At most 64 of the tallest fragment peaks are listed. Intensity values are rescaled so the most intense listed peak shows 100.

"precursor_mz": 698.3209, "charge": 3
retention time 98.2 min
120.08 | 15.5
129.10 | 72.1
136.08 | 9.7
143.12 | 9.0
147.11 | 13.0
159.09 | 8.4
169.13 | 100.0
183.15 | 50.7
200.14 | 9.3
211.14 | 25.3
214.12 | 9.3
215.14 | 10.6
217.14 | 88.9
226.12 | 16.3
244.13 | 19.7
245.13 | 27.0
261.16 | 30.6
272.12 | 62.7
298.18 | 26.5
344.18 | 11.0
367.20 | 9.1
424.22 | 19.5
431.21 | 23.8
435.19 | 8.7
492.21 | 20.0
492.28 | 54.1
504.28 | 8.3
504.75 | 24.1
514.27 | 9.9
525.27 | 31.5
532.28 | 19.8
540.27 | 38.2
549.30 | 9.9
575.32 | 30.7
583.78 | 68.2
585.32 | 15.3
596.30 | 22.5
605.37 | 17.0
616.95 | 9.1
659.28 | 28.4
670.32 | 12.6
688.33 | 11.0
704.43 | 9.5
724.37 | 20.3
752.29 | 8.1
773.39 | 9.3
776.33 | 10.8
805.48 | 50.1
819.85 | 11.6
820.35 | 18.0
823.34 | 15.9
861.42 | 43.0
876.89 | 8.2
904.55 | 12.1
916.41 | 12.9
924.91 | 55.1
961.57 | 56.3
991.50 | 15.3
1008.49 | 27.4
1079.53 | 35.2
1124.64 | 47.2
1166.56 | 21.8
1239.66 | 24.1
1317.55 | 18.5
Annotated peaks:
imm F: 120.08
y1-H2O: 129.10
imm Y: 136.08
y1: 147.11
int(PL-CO): 183.15
int(PL): 211.14
a2: 217.14
y2-NH3: 244.13
b2: 245.13
y2: 261.16
int(PLS): 298.18
y3: 424.22
y7++: 431.21
y8++: 504.75
y4: 525.27
int(PLSSF): 532.28
y9++: 540.27
y10++: 583.78
y5: 596.30
y16+++: 616.95
y11++: 659.28
y6: 724.37
y13++: 776.33
y14++: 819.85
y14++ 13C: 820.35
y7: 861.42
y16-NH3++: 916.41
y16++: 924.91
y8: 1008.49
y9: 1079.53
y10: 1166.56
y11: 1317.55
Best candidate: LMPLSSFC[Trioxidation]SAFHQATYNK [high]
Precursor error: +0.7 ppm | Explained intensity: 57% | Bond coverage: 14 of 17 | Source protein: DNA (cytosine-5)-methyltransferase 3A (DNMT3A, Q9Y6K1) | Protein's organism: Homo sapiens | Neutral mass: 2091.941 Da

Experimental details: The sample material stems from Homo sapiens. Sample details: material: recombinant DNMT3A1 (1-427) in complex with H3Kc36me2 nucleosomes; treatment: EDC/sulfo-NHS cross-linking; extract: gel bands above DNMT3A1 1-427, tryptic digest. enzyme=trypsin. Which instrument? Orbitrap Fusion Lumos.